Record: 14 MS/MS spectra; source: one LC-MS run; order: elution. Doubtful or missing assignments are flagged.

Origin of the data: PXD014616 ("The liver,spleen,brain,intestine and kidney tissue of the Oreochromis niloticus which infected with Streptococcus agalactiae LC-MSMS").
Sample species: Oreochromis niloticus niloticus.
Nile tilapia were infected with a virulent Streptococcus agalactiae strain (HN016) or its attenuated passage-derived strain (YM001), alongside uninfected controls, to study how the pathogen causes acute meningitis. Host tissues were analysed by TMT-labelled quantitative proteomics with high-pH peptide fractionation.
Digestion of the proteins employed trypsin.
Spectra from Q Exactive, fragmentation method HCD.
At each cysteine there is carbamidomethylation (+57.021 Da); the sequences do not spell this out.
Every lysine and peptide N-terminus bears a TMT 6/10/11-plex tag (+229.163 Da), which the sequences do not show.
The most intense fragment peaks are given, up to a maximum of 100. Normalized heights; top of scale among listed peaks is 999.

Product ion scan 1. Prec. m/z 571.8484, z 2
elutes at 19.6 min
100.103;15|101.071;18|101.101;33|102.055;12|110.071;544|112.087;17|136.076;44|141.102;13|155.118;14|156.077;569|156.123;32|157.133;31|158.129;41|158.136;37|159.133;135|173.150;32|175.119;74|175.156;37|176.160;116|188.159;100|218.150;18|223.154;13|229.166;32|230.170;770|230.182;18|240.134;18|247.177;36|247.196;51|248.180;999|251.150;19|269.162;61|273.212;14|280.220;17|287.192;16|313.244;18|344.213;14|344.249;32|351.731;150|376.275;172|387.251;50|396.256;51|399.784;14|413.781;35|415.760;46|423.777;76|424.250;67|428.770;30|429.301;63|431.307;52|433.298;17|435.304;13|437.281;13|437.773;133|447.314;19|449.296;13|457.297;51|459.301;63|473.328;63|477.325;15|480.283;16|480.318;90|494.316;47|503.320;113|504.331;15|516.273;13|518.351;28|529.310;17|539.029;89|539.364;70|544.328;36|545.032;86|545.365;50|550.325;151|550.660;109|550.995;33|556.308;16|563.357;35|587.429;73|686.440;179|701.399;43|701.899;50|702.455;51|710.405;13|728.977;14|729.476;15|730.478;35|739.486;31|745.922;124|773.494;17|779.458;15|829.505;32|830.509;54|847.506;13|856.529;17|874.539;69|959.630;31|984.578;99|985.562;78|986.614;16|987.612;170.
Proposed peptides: unidentified

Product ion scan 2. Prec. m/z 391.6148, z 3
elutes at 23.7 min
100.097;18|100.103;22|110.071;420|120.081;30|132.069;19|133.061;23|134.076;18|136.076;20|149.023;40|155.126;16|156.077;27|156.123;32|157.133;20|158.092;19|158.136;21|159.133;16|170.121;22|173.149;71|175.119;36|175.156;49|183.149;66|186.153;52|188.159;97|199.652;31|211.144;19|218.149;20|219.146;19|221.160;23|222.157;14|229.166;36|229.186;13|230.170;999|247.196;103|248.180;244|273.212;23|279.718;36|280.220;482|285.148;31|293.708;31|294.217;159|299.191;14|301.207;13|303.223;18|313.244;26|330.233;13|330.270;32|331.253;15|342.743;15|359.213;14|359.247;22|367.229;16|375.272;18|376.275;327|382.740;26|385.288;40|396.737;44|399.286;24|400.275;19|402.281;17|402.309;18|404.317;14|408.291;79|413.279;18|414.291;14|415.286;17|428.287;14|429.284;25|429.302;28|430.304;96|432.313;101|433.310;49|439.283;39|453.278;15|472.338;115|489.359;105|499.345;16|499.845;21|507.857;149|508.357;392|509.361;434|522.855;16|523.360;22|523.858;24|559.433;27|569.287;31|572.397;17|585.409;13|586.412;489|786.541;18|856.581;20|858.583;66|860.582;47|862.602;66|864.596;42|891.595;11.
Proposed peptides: no peptide assigned

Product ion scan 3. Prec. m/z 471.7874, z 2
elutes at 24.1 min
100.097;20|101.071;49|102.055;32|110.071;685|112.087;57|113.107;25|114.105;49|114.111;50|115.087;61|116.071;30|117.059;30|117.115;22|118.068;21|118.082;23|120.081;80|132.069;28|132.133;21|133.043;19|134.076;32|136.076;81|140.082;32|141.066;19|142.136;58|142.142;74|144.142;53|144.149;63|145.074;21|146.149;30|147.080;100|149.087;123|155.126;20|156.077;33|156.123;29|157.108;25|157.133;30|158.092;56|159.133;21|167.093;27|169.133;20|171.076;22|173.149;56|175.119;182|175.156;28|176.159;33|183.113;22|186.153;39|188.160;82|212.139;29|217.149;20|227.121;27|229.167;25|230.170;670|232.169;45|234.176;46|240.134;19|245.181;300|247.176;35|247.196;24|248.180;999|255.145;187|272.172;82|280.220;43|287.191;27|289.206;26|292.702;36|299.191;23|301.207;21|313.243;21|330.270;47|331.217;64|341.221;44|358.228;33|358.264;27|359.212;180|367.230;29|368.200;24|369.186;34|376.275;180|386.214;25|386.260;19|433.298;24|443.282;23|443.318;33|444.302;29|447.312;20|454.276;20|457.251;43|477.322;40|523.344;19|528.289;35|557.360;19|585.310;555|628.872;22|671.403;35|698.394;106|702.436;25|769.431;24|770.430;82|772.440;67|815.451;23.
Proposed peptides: unassigned

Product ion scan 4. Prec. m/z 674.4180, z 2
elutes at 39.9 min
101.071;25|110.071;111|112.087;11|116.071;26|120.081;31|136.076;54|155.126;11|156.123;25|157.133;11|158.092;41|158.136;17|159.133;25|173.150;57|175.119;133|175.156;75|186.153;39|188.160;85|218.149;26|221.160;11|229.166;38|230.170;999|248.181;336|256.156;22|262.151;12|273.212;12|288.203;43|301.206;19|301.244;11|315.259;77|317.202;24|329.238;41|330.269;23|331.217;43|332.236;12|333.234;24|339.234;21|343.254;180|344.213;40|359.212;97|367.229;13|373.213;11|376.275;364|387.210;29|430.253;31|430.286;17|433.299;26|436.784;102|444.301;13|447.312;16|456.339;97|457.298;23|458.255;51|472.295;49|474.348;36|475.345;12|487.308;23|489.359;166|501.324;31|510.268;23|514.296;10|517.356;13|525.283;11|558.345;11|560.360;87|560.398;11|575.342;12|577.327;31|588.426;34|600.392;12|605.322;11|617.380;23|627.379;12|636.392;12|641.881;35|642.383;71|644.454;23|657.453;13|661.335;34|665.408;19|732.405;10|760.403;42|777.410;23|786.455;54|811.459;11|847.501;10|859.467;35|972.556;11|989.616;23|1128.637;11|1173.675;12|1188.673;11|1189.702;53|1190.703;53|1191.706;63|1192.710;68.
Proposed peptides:
1) EASGSVVLK: 40%
2) LSNSEVLK: 30%
The evidence is split between these peptides.
Matched peaks, taking the likeliest candidate: y1 = 376.275; y2 = 489.359; y3 = 588.426; y8 = 989.616; b1 = 359.212; b2 = 430.253; b5 = 661.335; b6 = 760.403; b7 = 859.467; b8 = 972.556; a1 = 331.217; a6 = 732.405; precursor-H2O^2 = 665.408; cleaved tag = 230.170

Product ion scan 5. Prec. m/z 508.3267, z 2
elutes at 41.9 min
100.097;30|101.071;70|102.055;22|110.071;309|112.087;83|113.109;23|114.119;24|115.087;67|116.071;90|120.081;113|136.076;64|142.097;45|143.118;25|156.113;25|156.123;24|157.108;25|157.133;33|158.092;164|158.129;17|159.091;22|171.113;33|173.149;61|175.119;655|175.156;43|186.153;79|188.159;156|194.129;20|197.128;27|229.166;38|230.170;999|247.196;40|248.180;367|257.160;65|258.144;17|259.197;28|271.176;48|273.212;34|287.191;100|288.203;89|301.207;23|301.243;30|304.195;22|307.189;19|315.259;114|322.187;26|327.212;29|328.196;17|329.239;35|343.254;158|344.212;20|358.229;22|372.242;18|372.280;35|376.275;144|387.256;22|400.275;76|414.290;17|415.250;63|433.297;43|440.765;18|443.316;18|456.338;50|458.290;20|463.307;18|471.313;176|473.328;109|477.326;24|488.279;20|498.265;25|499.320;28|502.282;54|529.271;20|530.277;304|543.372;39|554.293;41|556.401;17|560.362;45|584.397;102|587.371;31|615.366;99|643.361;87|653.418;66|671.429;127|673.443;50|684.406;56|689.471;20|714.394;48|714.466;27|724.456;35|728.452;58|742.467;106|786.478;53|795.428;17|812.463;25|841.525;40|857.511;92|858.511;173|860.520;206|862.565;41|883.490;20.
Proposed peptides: unidentified

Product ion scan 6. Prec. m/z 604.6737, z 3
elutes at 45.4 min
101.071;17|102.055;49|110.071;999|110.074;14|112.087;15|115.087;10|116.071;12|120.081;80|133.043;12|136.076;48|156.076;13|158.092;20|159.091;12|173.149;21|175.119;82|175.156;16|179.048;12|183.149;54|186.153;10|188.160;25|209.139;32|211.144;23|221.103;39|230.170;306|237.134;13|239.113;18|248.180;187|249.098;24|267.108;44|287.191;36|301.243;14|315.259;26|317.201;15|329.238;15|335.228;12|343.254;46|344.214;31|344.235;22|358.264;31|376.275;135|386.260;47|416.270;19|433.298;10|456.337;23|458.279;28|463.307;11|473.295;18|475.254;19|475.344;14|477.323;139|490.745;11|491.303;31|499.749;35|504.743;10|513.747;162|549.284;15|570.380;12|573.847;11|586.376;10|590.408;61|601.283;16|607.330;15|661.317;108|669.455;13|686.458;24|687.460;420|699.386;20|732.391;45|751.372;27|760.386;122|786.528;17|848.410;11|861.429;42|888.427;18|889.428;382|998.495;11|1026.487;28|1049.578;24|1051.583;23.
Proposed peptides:
1) NMEGVEHVPLTK: 99%
Mods: only the fixed ones
Matched peaks: y1 = 376.275; y2 = 477.323; y3 = 590.408; y4 = 687.460; y4^2 = 344.235; y5 = 786.528; b1 = 344.214; b2 = 475.254; b4 = 661.317; b5 = 760.386; b6 = 889.428; b7 = 1026.487; b7^2 = 513.747; y1-H2O = 358.264; y3-NH3^2 = 287.191; y4-H2O = 669.455; y4-H2O^2 = 335.228; b7-H2O^2 = 504.743; a5 = 732.391; a6 = 861.429; a7 = 998.495; internal PL-CO = 183.149; internal HV-CO = 209.139; internal PL = 211.144; internal HV = 237.134; internal EH-CO = 239.113; internal EH-H2O = 249.098; internal EH = 267.108; imm E = 102.055; imm H = 110.071; cleaved tag = 230.170

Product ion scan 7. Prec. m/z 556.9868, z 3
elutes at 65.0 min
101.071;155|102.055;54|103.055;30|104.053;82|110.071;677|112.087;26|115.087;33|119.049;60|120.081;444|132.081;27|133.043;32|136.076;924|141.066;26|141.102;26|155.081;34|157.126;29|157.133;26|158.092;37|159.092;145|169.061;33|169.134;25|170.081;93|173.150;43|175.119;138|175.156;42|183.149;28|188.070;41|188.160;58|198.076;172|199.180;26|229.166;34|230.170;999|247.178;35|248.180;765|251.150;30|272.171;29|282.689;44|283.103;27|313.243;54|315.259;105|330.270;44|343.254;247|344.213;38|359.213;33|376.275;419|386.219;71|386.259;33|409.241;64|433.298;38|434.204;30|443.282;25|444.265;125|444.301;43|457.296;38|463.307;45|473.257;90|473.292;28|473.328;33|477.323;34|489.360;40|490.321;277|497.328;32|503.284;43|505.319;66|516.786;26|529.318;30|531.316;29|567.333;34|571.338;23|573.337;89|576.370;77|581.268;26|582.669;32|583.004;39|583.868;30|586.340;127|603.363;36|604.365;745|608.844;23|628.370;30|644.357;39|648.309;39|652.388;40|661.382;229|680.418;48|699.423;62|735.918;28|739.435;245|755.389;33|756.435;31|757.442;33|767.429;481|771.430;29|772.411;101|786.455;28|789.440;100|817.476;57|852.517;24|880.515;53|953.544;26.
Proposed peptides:
1) LFNYIQGNNK: 90%
Mods: only the fixed ones
Matched peaks: y1 = 376.275; y4 = 661.382; y5 = 789.440; b1 = 343.254; b2 = 490.321; b3 = 604.365; b4 = 767.429; b5 = 880.515; y2-NH3 = 473.292; y4-NH3 = 644.357; y5-NH3 = 772.411; a1 = 315.259; a3 = 576.370; a4 = 739.435; a5 = 852.517; imm Q = 101.071; imm F = 120.081; imm Y = 136.076; cleaved tag = 230.170

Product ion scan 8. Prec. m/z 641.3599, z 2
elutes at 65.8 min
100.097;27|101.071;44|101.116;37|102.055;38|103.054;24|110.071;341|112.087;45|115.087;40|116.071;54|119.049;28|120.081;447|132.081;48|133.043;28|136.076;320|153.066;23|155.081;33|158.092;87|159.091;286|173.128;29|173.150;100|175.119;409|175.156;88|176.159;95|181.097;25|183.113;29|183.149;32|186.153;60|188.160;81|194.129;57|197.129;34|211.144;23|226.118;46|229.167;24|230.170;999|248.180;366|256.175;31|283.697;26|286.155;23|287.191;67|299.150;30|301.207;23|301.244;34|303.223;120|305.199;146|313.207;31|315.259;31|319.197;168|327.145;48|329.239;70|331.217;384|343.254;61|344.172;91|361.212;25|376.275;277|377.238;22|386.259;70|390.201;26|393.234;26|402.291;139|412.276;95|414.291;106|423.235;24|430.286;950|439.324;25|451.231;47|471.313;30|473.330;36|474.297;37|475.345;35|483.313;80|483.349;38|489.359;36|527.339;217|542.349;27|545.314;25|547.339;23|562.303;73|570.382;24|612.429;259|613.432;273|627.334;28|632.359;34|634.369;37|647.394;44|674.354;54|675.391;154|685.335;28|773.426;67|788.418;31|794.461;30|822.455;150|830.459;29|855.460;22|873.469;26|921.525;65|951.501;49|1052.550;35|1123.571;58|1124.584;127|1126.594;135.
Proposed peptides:
1) TSSGLFVWR: 75%
Matched peaks: y1 = 175.119; y8 = 951.501; b1 = 331.217; b4 = 562.303; b5 = 675.391; b6 = 822.455; b7 = 921.525; y1-NH3 = 158.092; y2-NH3 = 344.172; a1 = 303.223; a5 = 647.394; a6 = 794.461; precursor-H2O^2 = 632.359; imm R-NH3 = 112.087; imm F = 120.081; imm W = 159.091; cleaved tag = 230.170

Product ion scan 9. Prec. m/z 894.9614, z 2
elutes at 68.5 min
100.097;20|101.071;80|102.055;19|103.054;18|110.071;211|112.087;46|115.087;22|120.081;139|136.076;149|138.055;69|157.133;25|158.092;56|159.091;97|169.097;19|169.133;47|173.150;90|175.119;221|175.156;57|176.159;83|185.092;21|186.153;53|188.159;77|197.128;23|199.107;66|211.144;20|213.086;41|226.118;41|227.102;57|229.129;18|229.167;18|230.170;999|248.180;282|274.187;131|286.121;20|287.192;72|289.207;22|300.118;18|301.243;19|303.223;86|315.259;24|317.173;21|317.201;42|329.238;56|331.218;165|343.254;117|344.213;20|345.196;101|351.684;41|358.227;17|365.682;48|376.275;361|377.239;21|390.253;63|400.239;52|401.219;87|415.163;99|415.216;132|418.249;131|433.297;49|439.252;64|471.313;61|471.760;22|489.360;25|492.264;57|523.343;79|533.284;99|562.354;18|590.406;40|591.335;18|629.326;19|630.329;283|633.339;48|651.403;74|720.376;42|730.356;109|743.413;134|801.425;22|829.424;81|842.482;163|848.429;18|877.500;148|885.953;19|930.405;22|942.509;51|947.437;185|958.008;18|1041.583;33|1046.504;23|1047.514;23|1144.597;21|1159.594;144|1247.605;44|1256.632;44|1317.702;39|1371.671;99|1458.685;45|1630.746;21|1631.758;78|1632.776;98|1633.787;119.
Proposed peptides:
1) TSPDLVPMGEWTAR: 90%
Mods: only the fixed ones
Matched peaks: y1 = 175.119; y4 = 533.284; y8 = 947.437; y9 = 1046.504; y10 = 1159.594; y12 = 1371.671; y13 = 1458.685; b1 = 331.218; b2 = 418.249; b4 = 630.329; b5 = 743.413; b6 = 842.482; b10 = 1256.632; y1-NH3 = 158.092; y2-NH3 = 229.129; y8-NH3 = 930.405; b2-H2O = 400.239; a1 = 303.223; a2 = 390.253; precursor-H2O^2 = 885.953; internal PMG = 286.121; internal SPD = 300.118; internal PMGE = 415.163; imm E = 102.055; imm R-NH3 = 112.087; imm W = 159.091; cleaved tag = 230.170; y9 isotope = 1047.514

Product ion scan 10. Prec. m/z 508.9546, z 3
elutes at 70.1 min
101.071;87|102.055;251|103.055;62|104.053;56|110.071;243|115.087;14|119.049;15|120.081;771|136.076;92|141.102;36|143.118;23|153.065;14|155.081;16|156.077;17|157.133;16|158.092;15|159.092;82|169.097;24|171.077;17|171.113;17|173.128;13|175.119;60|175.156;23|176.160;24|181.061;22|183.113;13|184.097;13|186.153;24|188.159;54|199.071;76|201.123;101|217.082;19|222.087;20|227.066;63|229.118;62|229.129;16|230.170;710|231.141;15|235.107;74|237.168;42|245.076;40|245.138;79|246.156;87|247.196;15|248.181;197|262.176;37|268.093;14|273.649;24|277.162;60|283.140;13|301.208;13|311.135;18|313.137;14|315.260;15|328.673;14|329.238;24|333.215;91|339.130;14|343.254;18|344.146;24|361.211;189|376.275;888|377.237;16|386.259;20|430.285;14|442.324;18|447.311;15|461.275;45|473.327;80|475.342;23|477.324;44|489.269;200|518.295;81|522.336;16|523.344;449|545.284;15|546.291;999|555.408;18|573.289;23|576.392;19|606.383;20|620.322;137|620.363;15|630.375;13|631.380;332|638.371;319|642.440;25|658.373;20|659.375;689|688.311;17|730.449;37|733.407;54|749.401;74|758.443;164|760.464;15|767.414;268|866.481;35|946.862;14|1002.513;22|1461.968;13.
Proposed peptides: none found

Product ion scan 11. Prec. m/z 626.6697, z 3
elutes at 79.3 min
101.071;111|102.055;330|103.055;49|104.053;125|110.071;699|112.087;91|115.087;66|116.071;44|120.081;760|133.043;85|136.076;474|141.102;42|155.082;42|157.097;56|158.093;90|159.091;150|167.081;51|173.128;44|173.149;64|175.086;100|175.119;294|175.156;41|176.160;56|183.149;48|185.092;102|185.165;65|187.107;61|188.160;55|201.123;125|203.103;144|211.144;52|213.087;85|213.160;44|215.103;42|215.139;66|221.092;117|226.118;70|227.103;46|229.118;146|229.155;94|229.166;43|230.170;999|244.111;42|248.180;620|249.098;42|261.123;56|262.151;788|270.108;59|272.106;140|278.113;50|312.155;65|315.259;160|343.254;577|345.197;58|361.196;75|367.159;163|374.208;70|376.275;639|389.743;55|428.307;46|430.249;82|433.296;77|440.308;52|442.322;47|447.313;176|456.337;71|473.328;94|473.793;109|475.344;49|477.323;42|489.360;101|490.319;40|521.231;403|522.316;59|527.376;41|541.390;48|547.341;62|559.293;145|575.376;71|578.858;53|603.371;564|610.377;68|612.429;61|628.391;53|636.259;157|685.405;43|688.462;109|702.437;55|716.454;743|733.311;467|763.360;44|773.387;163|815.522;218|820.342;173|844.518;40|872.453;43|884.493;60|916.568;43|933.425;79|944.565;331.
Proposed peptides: no reliable match

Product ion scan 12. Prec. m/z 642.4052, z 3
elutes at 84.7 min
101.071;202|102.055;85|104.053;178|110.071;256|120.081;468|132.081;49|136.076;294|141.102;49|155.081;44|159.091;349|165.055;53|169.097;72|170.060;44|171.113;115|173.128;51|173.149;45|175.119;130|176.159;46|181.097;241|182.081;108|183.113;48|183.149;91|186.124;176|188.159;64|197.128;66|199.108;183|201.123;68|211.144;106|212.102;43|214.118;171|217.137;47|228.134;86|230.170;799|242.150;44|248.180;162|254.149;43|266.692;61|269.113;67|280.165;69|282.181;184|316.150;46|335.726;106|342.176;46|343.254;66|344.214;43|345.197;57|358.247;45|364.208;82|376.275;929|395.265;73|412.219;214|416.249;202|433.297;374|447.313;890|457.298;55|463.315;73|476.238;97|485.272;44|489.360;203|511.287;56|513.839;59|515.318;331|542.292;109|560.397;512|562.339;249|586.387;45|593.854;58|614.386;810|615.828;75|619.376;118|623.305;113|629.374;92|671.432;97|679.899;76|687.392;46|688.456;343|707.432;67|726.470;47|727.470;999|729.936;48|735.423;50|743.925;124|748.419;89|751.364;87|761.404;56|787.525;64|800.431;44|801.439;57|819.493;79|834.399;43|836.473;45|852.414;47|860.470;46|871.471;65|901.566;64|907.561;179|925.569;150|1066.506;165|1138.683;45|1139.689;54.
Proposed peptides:
1) WVVIPTVNVQLAK: 99%
Mods: only the fixed ones
Matched peaks: y1 = 376.275; y2 = 447.313; y3 = 560.397; y4 = 688.456; y5 = 787.525; y6 = 901.566; b1 = 416.249; b2 = 515.318; b3 = 614.386; b4 = 727.470; b6 = 925.569; b8 = 1138.683; y4-NH3 = 671.432; b6-H2O = 907.561; a3 = 586.387; internal PT-CO = 171.113; internal TV-CO = 173.128; internal PT-H2O = 181.097; internal TV-H2O = 183.113; internal IP-CO = 183.149; internal VN-CO = 186.124; internal PT = 199.108; internal TV = 201.123; internal IP = 211.144; internal VN = 214.118; internal VQ = 228.134; internal QL = 242.150; internal NVQ = 342.176; internal PTVN = 412.219; internal PTVNV = 511.287; imm Q = 101.071; imm W = 159.091; cleaved tag = 230.170; b8 isotope = 1139.689

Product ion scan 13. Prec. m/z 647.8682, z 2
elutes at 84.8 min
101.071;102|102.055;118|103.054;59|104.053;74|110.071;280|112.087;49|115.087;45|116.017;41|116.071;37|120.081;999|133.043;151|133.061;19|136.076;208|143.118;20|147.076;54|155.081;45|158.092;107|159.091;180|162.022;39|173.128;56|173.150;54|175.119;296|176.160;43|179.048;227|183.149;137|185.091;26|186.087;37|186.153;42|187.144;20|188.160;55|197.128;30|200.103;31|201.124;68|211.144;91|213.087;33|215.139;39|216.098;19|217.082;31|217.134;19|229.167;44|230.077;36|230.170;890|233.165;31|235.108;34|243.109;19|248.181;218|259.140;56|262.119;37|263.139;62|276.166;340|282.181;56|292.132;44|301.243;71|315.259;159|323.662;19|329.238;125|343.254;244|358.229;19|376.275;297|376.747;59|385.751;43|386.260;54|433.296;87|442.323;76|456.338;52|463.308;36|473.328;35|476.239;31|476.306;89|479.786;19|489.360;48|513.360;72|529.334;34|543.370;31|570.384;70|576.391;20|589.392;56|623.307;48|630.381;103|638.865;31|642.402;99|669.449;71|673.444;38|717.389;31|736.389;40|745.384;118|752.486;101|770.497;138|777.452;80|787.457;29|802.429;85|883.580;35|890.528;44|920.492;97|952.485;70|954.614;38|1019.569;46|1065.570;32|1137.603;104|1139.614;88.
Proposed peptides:
1) LWTFLETR: 90%
Mods: only the fixed ones
Matched peaks: y1 = 175.119; y2 = 276.166; y7 = 952.485; b1 = 343.254; b2 = 529.334; b3 = 630.381; b4 = 777.452; b5 = 890.528; b6 = 1019.569; y1-NH3 = 158.092; y2-NH3 = 259.140; a1 = 315.259; precursor-H2O^2 = 638.865; imm E = 102.055; imm R-NH3 = 112.087; imm F = 120.081; imm W = 159.091; cleaved tag = 230.170

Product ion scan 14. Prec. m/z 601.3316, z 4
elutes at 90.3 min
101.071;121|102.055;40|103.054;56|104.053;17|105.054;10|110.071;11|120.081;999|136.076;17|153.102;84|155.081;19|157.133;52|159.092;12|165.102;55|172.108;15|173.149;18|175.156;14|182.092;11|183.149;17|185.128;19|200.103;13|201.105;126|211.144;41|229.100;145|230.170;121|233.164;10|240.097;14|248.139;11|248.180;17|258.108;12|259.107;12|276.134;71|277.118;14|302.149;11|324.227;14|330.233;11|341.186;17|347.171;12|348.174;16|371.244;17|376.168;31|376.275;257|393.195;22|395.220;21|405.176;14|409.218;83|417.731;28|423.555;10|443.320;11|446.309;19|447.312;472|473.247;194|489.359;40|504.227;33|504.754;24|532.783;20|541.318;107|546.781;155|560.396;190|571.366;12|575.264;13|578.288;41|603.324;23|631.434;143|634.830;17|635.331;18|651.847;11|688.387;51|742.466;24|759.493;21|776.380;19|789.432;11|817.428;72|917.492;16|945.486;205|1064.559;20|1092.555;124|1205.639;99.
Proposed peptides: unknown